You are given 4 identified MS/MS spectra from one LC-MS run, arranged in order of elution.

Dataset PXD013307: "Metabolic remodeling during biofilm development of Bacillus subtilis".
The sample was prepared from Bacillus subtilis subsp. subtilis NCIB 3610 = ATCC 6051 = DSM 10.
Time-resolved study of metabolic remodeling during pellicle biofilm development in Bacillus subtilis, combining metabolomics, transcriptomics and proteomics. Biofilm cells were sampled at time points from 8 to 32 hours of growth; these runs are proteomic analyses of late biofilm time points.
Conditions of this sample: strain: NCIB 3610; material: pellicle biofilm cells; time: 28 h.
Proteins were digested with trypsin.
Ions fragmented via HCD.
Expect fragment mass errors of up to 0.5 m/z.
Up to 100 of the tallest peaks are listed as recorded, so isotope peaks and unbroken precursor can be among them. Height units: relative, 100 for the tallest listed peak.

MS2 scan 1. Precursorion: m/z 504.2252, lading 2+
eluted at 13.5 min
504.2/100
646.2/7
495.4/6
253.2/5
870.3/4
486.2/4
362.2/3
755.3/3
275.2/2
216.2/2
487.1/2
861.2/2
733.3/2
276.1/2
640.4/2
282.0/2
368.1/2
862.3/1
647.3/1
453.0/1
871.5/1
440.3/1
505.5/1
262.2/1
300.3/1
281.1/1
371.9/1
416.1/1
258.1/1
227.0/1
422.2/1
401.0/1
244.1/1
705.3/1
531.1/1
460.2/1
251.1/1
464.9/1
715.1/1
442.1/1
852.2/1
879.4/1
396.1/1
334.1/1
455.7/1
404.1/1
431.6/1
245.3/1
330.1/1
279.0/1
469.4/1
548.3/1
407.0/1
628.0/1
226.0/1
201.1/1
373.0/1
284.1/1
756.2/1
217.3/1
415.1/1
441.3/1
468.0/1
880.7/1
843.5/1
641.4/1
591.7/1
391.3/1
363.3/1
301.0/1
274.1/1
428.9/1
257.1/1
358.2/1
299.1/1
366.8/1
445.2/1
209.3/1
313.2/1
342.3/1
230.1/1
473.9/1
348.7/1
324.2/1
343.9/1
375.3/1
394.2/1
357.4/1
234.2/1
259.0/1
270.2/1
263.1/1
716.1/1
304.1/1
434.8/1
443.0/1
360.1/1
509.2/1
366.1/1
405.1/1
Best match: HDDYDSKK
Probability correct: 99%
Modifications: none | Matched intensity: 21%
Explained peaks: 275.2 y2, 362.2 y3, 640.4 y5, 755.3 y6, 870.3 y7, 253.2 b2, 368.1 b3, 531.1 b4, 646.2 b5, 733.3 b6, 257.1 y2-18, 258.1 y2-17, 460.2 y4-17, 715.1 b6-18, 495.4 precursor-18^2+, 363.3 y3 isotope, 641.4 y5 isotope, 647.3 b5 isotope, 716.1 b6-18 isotope, 756.2 y6 isotope

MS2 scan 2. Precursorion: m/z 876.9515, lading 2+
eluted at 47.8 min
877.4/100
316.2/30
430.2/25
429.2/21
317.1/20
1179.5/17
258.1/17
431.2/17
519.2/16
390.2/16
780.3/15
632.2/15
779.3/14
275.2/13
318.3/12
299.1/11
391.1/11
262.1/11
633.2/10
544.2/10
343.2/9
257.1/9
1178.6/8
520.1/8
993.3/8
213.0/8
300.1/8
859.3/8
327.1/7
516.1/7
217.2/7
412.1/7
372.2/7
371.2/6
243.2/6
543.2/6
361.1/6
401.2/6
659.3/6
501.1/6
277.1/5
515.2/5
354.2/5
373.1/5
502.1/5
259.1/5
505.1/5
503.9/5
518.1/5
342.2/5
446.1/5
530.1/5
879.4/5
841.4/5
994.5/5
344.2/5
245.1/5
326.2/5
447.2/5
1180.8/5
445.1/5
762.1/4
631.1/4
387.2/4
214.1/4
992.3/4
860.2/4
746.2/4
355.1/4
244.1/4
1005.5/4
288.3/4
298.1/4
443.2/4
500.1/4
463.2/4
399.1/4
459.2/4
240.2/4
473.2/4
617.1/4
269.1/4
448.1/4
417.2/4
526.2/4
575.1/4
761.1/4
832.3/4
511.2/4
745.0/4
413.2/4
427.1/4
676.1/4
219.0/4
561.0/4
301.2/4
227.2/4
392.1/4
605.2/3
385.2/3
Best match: IVSFGASSGDNLSFPVR
Probability correct: 90%
Modifications: none | Matched intensity: 8%
Explained peaks: 371.2 y3, 518.1 y4, 605.2 y5, 832.3 y7, 1178.6 y11, 213.0 b2, 575.1 b6, 354.2 y3-17, 429.2 b4-18

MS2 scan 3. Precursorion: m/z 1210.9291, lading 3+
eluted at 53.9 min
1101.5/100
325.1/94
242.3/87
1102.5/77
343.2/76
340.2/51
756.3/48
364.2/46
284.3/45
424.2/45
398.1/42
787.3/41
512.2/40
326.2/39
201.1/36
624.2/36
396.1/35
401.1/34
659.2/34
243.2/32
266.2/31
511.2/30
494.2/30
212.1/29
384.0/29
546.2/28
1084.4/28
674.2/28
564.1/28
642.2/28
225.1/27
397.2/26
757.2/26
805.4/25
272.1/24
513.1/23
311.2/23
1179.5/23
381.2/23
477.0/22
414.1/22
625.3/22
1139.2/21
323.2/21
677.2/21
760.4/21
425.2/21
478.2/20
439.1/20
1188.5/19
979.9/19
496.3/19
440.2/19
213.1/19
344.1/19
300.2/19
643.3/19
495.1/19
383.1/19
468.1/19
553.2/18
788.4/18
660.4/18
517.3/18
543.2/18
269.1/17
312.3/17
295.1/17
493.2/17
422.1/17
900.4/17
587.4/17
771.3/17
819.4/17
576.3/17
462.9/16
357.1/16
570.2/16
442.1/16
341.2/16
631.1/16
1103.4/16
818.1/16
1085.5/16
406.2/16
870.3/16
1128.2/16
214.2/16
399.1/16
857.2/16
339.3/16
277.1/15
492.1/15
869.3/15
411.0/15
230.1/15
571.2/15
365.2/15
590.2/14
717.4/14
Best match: LQTVAEYIPNGAVMADIGSDHAYLPC[+57.0215]YAVLNHK
Probability correct: 90%
Modifications: carbamidomethylation on C26 | Matched intensity: 29%
Explained peaks: 284.3 y2, 398.1 y3, 511.2 y4, 1101.5 y9, 242.3 b2, 343.2 b3, 805.4 b7, 266.2 y2-18, 381.2 y3-17, 225.1 b2-17, 325.1 b3-18, 496.3 b5-17, 787.3 b7-18, 399.1 y3 isotope, 788.4 b7-18 isotope, 1102.5 y9 isotope

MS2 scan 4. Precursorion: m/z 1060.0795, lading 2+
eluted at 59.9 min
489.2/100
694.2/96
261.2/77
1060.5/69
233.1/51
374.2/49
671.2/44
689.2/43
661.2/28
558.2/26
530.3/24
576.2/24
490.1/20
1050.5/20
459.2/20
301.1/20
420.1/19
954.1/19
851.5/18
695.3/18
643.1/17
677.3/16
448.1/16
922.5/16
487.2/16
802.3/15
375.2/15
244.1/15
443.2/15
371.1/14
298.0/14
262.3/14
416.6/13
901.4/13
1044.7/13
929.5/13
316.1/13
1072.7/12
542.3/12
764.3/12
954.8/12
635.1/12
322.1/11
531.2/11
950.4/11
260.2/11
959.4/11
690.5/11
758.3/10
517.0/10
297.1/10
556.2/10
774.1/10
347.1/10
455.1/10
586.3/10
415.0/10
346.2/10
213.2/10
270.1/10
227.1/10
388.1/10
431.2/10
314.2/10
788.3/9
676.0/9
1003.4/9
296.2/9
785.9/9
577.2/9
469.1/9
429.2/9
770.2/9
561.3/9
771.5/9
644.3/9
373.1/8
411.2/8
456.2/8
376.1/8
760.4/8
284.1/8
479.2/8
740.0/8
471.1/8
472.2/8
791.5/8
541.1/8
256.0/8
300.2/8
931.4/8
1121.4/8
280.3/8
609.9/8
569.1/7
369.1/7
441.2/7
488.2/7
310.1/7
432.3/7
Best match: LVPYLDSLPAQASSFAAQLK
Probability correct: 90%
Modifications: none | Matched intensity: 17%
Explained peaks: 260.2 y2, 388.1 y3, 459.2 y4, 530.3 y5, 677.3 y6, 764.3 y7, 851.5 y8, 922.5 y9, 1050.5 y10, 1121.4 y11, 609.9 y12^2+, 954.1 y18^2+, 213.2 b2, 310.1 b3, 586.3 b5, 788.3 b7, 901.4 b8, 441.2 y4-18, 455.1 b4-18, 760.4 a7, 531.2 y5 isotope